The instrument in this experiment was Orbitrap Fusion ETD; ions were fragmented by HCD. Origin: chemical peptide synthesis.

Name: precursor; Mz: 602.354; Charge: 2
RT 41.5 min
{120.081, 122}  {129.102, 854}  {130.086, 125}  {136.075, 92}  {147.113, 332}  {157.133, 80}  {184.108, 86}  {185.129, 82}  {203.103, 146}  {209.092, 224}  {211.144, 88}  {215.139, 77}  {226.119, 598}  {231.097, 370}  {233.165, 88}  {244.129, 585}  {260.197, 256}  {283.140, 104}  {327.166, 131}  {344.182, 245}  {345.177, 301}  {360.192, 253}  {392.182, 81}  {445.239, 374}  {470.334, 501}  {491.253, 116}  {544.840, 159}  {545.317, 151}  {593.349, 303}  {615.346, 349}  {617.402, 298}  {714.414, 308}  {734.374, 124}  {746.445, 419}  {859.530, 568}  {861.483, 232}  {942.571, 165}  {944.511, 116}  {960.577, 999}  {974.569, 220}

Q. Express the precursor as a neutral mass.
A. 1202.693 Da, obtained as 2 × (m/z − 1.00728).

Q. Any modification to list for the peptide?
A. No, there is none to report.

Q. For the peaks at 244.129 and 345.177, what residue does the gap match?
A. The gap amounts to 101.048; the matching residue is threonine (T) at residue mass 101.048.

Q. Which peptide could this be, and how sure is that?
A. DKTIEFPILK [0.99]

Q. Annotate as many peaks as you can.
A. 147.11 [y1], 260.20 [y2], 470.33 [y4], 617.40 [y5], 746.45 [y6], 859.53 [y7], 960.58 [y8], 544.84 [y9^2], 244.13 [b2], 345.18 [b3], 734.37 [b6], 944.51 [b8], 129.10 [y1-18], 130.09 [y1-17], 942.57 [y8-18], 226.12 [b2-18], 327.17 [b3-18], 593.35 [p-18^2], 211.14 [int. PI], 215.14 [int. TI], 344.18 [int. TIE], 491.25 [int. TIEF], 120.08 [immonium F]